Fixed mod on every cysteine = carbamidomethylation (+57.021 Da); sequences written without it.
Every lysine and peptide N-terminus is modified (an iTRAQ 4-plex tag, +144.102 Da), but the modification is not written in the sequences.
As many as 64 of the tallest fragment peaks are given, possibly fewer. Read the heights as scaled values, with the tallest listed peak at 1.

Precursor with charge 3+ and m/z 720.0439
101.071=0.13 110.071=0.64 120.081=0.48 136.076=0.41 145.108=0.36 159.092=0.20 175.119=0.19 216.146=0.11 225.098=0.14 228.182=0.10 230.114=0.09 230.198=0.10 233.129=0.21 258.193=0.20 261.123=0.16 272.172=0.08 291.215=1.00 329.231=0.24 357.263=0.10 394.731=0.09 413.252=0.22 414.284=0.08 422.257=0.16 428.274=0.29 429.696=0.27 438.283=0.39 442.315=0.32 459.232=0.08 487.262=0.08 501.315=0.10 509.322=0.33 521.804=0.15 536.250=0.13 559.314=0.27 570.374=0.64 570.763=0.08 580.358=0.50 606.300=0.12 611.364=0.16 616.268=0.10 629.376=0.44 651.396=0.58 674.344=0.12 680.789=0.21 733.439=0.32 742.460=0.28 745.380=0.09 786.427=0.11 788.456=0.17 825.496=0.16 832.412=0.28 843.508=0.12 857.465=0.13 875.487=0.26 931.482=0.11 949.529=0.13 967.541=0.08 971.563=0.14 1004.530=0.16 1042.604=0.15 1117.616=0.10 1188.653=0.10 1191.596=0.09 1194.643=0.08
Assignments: 291.215 [y1] | 428.274 [y2] | 559.314 [y3] | 674.344 [y4] | 745.380 [y5] | 832.412 [y6] | 931.482 [y7] | 1191.596 [y9] | 216.146 [b1] | 329.231 [b2] | 442.315 [b3] | 570.374 [b4] | 733.439 [b5] | 967.541 [b7] | 949.529 [b7-18] | 233.129 [internal-PY-28] | 261.123 [internal-PY] | 101.071 [Q immonium] | 110.071 [H immonium] | 120.081 [F immonium] | 136.076 [Y immonium] | 145.108 [whole tag]
Top candidate: ALIQYFSPYVSADMHK - 99%
Mods: only the fixed ones
Elemental formula: C95[13C]6H152N22[15N]2O26S
Calculated mass: 2157.1172 Da
Intensity explained: 47%
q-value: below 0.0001
Protein match: COP9 signalosome complex subunit 1 (Gps1, Q99LD4)

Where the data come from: Derived from Mus musculus. The sample: material: sperm; itraq mix: Cmtm4 knockout and wild type. The peptides result from digestion with trypsin. Spectra were acquired on Q Exactive.